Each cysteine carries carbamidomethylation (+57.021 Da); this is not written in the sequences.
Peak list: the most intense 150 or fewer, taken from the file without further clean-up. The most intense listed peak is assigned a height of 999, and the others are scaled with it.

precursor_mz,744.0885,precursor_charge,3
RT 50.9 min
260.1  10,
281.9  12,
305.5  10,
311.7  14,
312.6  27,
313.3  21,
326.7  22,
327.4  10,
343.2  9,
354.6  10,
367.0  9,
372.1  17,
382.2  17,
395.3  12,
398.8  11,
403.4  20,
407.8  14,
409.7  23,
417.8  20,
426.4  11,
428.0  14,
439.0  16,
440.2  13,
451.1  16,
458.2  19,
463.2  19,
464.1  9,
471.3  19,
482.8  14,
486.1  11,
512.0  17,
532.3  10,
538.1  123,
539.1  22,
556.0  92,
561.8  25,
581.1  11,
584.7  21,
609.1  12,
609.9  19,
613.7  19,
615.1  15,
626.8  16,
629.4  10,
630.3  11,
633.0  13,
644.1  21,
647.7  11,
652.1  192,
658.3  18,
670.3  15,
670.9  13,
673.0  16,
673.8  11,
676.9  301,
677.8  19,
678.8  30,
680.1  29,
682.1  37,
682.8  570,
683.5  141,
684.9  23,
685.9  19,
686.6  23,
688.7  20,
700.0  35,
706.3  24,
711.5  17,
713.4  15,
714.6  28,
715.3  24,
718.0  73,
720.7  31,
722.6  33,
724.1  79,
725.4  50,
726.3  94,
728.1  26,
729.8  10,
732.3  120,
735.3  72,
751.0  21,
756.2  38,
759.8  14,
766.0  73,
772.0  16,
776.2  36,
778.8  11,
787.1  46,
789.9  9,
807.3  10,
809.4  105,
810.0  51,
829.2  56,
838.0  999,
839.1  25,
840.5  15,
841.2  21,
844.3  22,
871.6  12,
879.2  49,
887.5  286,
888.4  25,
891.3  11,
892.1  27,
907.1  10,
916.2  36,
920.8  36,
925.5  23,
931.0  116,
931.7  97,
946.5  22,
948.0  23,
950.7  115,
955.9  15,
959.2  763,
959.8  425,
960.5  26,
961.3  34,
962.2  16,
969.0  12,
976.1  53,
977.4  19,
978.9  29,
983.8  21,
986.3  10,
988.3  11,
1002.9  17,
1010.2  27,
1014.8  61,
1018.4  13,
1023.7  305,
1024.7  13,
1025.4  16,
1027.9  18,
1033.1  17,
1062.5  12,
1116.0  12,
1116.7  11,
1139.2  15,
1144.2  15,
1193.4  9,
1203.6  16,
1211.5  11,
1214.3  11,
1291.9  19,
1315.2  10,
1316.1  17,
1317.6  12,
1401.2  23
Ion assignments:
- y12++, 678.8
- y14++, 766.0
- y15++, 809.4
- y16++, 838.0
- y17++, 887.5
- y18++, 931.0
- y19++, 959.2
- y20++, 1023.7
- y20+++, 682.8
- b3, 313.3
- b16++, 751.0
- y19-H2O++, 950.7
- y20-H2O+++, 676.9
- b6-H2O, 538.1
- b8-NH3, 683.5
- b6-H2O M+1, 539.1
ID: ALQGSVGSSSQSLLKGIEEVLK [99%]
Elemental formula: C96H168N26O34
Calculated monoisotopic mass: 2229.2216 Da
Error: +9.9 ppm
Matched intensity: 52%
Bonds covered: 9 of 21
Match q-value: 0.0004
Source protein: Oligopeptidase F (C8U37_10175, A0A2T5IR12)
Taxon: Trichococcus patagoniensis
Order not fixed by the main ion series: A1-L2, Q11-G16, I17-K22

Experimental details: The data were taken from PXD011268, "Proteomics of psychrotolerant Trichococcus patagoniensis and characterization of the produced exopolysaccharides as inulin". Sample source (organism): Trichococcus patagoniensis. Recorded for this sample: strain: DSM 18806T; material: cells; treatment: growth at 0 °C; extract: French press lysate, in-gel tryptic digest; fraction: gel slice b. The enzyme used for digestion was trypsin. The measurements used LTQ Orbitrap as the mass spectrometer and CID for fragmentation. Fragment m/z values are accurate only to about 0.5.